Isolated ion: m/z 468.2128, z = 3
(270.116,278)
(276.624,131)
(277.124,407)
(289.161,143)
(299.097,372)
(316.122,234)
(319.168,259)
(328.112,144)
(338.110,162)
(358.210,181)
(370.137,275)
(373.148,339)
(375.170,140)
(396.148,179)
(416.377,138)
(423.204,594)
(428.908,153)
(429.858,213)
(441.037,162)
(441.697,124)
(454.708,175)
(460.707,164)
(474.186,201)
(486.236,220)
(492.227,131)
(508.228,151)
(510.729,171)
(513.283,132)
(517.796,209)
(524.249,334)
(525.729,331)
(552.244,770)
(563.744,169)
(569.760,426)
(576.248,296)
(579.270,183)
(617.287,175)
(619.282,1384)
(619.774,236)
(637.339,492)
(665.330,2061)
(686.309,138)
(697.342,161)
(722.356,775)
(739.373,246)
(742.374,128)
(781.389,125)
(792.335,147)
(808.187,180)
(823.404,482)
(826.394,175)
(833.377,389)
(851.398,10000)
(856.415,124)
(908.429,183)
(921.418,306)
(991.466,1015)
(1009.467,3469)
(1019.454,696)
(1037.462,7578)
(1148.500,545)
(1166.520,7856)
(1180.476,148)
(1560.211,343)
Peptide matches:
#1 REHEIGEWEAF | 0.99
PTMs: none | Molecular formula: C63H87N17O20 | Bonds covered: 8 of 10 | Protein match: Ras association domain-containing protein 3 (RASSF3, Q86WH2) | Protein positions: 183-193
Peak annotations: 276.62 -> b4^2; 316.12 -> int(EW); 373.15 -> int(GEW); 396.15 -> int(EHE); 423.20 -> b3; 486.24 -> int(IGEW); 510.73 -> b8-NH3^2; 524.25 -> a4; 552.24 -> b4; 619.28 -> b10^2; 619.77 -> b10^2 M+1; 637.34 -> a5; 665.33 -> b5; 722.36 -> b6; 823.40 -> a7; 833.38 -> b7-H2O; 851.40 -> b7; 1009.47 -> a8; 1019.45 -> b8-H2O; 1037.46 -> b8; 1148.50 -> b9-H2O; 1166.52 -> b9

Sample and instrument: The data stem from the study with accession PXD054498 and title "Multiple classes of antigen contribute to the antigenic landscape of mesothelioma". The sample comes from Homo sapiens. The sample: material: pleural effusion cells; clinical group: epithelioid malignant pleural mesothelioma; extract: HLA class I peptides (W6/32 immunoprecipitation). The peptides were measured without protease digestion. Mass spectrometer used: Bruker Daltonics timsTOF series.